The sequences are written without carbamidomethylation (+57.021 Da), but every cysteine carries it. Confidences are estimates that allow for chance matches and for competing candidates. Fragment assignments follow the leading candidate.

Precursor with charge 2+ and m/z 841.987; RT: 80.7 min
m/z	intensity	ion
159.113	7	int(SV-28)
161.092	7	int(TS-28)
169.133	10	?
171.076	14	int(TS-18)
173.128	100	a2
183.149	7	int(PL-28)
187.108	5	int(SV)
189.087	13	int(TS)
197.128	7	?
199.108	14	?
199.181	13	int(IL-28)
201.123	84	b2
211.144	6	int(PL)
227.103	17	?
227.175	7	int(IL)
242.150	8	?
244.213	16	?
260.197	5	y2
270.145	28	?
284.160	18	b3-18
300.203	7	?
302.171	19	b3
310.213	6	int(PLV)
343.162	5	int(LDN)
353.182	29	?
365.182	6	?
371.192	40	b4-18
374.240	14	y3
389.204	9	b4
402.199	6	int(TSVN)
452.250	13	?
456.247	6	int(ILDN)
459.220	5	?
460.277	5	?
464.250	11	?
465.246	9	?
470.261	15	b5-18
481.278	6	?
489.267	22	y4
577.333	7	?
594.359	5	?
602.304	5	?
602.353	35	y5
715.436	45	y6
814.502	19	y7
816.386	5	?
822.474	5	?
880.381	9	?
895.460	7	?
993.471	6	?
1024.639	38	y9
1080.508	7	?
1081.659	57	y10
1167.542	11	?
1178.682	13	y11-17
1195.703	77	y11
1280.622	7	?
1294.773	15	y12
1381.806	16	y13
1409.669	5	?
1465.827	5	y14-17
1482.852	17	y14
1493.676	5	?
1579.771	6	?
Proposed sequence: TVTSVNGPLVILDNIK [99%]
Backbone bonds with an ion: 12 of 15; Measured neutral mass: 1681.959 Da

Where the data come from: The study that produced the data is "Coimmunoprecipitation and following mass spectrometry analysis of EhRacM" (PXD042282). Source species: Entamoeba histolytica HM-1:IMSS. Sample conditions: strain: HM-1:IMSS; material: trophozoites; genotype: empty vector (pEhEx-HA mock); treatment: DSP crosslinking; medium: BIS medium; extract: anti-HA co-immunoprecipitation eluate. Digestion protease: trypsin. Measurements were performed with Orbitrap Fusion Lumos as the instrument.